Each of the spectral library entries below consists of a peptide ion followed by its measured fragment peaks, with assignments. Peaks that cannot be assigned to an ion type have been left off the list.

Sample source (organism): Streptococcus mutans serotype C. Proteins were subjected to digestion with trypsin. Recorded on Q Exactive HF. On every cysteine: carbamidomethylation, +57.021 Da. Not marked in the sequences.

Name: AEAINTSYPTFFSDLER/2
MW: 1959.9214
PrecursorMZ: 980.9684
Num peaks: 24
136.0759 18 Y immonium
157.1338 7 int AI-CO
173.0930 5 a(2)
175.1186 9 y(1)
185.1277 2 int AI
201.0873 27 b(2)
216.0978 10 int NT
272.1238 37 b(3)
299.1707 2 int AIN
357.2157 6 a(4)
385.2104 2 b(4)
417.2452 13 y(3)
619.3052 3 y(5)
687.3230 2 b(7)
766.3721 10 y(6)
913.4411 5 y(7)
1014.4932 3 y(8)
1093.5277 5 y(9)-H2O
1111.5416 100 y(9)
1274.6077 30 y(10)
1361.6410 37 y(11)
1462.6744 22 y(12)
1558.7122 3 y(13)-H2O
1576.7325 28 y(13)
Confidence: very high, 99%

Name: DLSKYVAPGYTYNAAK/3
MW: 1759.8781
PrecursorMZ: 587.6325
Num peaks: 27
129.1023 72 y(1)-H2O
130.0863 21 y(1)-NH3
136.0757 100 Y immonium
147.1128 35 y(1)
201.1234 96 a(2)
218.1497 34 y(2)
226.1191 20 int APG
229.1172 22 b(2)
268.1650 20 int VAP
289.1868 21 y(3)
318.1447 16 int PGY
325.1873 16 int VAPG
349.1489 11 int YNA
403.2297 33 y(4)
444.2454 13 b(4)
492.7421 37 y(9)^2
566.2927 45 y(5)
589.2973 25 b(5)-H2O
607.3099 31 b(5)
667.3406 71 y(6)
706.3795 30 b(6)
777.4141 28 b(7)
830.4030 35 y(7)
869.4184 12 y(8)-H2O
887.4244 83 y(8)
931.4904 14 b(9)
984.4775 56 y(9)
Confidence: very high, 99%

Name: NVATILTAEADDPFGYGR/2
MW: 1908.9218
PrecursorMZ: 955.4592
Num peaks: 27
136.0757 20 Y immonium
143.1178 6 int VA-CO
171.1127 5 int VA
173.0928 4 int AT
186.1233 27 a(2)
187.1444 4 int TI-CO
197.1285 3 int TI-H2O
214.1178 29 b(2)
215.1402 4 int TI
232.1418 5 y(2)
278.1136 10 int GYG
285.1564 13 b(3)
368.1924 32 b(4)-H2O
386.2037 11 b(4)
481.2774 15 b(5)-H2O
679.3169 3 y(6)-NH3
696.3442 100 y(6)
811.3708 14 y(7)
926.3992 3 y(8)
997.4262 15 y(9)
1126.4697 18 y(10)
1197.5159 19 y(11)
1298.5609 32 y(12)
1411.6519 20 y(13)
1524.7294 4 y(14)
1625.7701 4 y(15)
1696.8142 4 y(16)
Confidence: high, 90%

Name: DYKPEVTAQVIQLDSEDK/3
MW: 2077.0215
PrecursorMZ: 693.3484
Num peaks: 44
147.1125 11 y(1)
173.0914 11 int TA
185.1646 10 int VI-CO
200.1026 18 int AQ
213.1586 6 int VI
227.1023 14 int PE
242.1490 23 int IQ
251.1026 23 a(2)
262.1393 35 y(2)
301.1503 11 int TAQ
326.1701 20 int PEV
332.1094 7 int DSE
341.2180 7 int QVI
373.1694 9 y(3)-H2O
391.1814 7 y(3)
400.2179 6 int VTAQ
408.1999 18 b(7)-H2O^2
408.6939 9 b(7)-NH3^2
417.2071 8 b(7)^2
427.2184 7 int PEVT
443.7180 16 b(8)-H2O^2
478.2141 56 y(4)
498.2554 8 int PEVTA
575.2308 6 y(5)-H2O
593.2392 59 y(5)
626.3154 20 int PEVTAQ
633.2851 13 b(5)
688.3089 8 y(6)-H2O
706.3242 86 y(6)
732.3563 36 b(6)
815.3911 31 b(7)-H2O
816.3780 29 b(7)-NH3
817.3589 62 y(7)-NH3
833.4029 35 b(7)
834.3855 69 y(7)
886.4304 8 b(8)-H2O
904.4377 27 b(8)
947.4663 100 y(8)
1014.4957 10 b(9)-H2O
1015.4734 8 b(9)-NH3
1032.4996 61 b(9)
1046.5336 36 y(9)
1131.5704 25 b(10)
1157.5627 11 y(10)-NH3
Confidence: very high, 99%